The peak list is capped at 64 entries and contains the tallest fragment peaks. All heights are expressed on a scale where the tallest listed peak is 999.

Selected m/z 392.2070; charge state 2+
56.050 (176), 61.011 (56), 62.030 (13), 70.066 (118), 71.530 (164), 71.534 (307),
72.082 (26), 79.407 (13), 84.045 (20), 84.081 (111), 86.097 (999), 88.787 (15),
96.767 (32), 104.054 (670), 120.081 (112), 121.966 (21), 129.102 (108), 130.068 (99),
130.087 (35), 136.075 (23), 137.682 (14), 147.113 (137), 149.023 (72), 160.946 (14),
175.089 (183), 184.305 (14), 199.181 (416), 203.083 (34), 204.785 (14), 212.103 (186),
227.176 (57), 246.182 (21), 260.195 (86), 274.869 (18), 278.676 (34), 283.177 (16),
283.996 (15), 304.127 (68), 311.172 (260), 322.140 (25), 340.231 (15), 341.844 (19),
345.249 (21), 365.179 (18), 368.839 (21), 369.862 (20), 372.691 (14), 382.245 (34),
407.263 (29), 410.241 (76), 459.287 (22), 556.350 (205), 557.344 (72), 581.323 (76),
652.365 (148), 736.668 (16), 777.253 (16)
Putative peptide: MASSFLK
Posterior probability: 99%
PTMs: none; Calculated monoisotopic mass: 782.3997 Da; Share of listed intensity explained: 50%; Bond coverage: 5 of 6; Protein match: Carboxylesterase 1C (Ces1c, P10959); Protein positions: 362-368; Taxon: Rattus norvegicus; Measured neutral mass: 782.399 Da
Fragment matches: y1 +K = 147.113; y2 +L = 260.195; y3 +F = 407.263; y5 +SS = 581.323; y6 +A = 652.365; b2 +MA = 203.083; y1-H2O = 129.102; y1-NH3 = 130.087; a2 = 175.089; internal SSF-H2O = 304.127; internal SSF = 322.140; imm(K-NH3) = 84.081; imm(L/I) = 86.097; imm(M) = 104.054; imm(F) = 120.081

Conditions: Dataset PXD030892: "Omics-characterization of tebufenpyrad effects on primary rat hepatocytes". The sample analysed here came from Rattus norvegicus. The study examines how the pesticide and mitochondrial complex I inhibitor tebufenpyrad affects liver cells using proteomics. Primary rat hepatocytes were exposed for 24 hours to tebufenpyrad or a DMSO solvent control in triplicate, and both cell lysates and culture media (secretome) were analysed. Sample conditions: treatment: vehicle (DMSO); dose: 0 µM (1% DMSO); time: 24 h. Proteins were digested with trypsin. Run on Q Exactive.